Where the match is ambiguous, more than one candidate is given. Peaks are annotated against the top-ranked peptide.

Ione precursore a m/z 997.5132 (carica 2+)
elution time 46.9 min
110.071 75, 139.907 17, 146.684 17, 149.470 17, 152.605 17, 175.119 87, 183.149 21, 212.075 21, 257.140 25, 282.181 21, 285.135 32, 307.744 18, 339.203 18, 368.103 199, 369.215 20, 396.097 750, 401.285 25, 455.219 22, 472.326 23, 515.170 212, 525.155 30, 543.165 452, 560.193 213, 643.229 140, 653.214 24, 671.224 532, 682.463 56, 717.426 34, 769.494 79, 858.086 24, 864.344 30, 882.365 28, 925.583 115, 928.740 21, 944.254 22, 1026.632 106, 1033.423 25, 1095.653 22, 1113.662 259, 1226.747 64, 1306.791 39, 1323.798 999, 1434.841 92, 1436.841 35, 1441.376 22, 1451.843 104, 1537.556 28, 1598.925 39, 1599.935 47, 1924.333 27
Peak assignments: 175.12 is y1 +R | 401.29 is y3 +LI | 472.33 is y4 +A | 682.46 is y6 +PL | 769.49 is y7 +S | 925.58 is y9 +GV | 1026.63 is y10 +T | 1113.66 is y11 +S | 1226.75 is y12 +I | 1323.80 is y13 +P | 1598.93 is y15 +FQ | 396.10 is b3 +C(+39.99)DH | 543.17 is b4 +F | 671.22 is b5 +Q | 1095.65 is y11-H2O | 1434.84 is y14-NH3 | 717.43 is y14-H2O 2+ | 525.16 is b4-H2O | 653.21 is b5-H2O | 368.10 is a3 | 515.17 is a4 | 643.23 is a5 | 257.14 is internal-HF-CO | 282.18 is internal-PLA | 285.14 is internal-HF | 339.20 is internal-QPI | 369.22 is internal-SPLA | 110.07 is immonium H | 1599.94 is y15 isotope
Call: C(+39.99)DHFQPISTGVSPLALIR, probability 70%

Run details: The proteins underwent trypsin digestion. The measurements were made on Q Exactive.